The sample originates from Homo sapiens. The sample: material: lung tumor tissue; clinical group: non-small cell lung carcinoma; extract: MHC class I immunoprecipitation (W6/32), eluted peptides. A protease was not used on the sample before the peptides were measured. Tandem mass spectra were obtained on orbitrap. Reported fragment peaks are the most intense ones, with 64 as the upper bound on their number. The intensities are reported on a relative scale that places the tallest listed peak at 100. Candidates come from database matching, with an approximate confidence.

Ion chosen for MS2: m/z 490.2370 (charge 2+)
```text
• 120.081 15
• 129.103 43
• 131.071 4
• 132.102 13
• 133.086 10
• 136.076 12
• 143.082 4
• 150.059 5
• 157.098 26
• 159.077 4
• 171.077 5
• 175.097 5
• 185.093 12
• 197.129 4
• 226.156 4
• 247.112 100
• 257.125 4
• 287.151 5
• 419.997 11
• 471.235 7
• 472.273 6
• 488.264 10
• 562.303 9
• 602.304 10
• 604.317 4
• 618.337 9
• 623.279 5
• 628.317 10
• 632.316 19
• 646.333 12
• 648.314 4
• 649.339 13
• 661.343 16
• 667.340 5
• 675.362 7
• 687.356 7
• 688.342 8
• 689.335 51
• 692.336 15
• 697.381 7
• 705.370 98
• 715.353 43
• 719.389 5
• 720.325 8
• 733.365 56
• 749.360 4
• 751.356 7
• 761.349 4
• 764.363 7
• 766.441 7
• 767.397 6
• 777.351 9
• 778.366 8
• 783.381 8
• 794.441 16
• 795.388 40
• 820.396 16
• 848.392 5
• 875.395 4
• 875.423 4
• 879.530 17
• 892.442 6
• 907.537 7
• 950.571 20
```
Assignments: 247.112 y2, 705.370 a7, 733.365 b7, 715.353 b7-H2O, 795.388 y7, 157.098 a2, 632.316 b6, 120.081 immonium F, 185.093 b2, 646.333 internal PFRSGT, 488.264 b4, 778.366 y7-NH3, 471.235 b4-NH3, 892.442 y8, 150.059 y1, 648.314 y6
Matches:
1. SPFRSGTPM: 99%
Formula: C42H66N12O13S | Precursor error: +0.1 ppm | Intensity explained: 50% | Bonds covered: 7 of 8 | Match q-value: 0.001 | Source protein: tRNA (adenine(58)-N(1))-methyltransferase catalytic subunit TRMT61A (TRMT61A, Q96FX7) | Organism: Homo sapiens | Neutral mass: 978.459 Da | Order taken from the database: S5-G6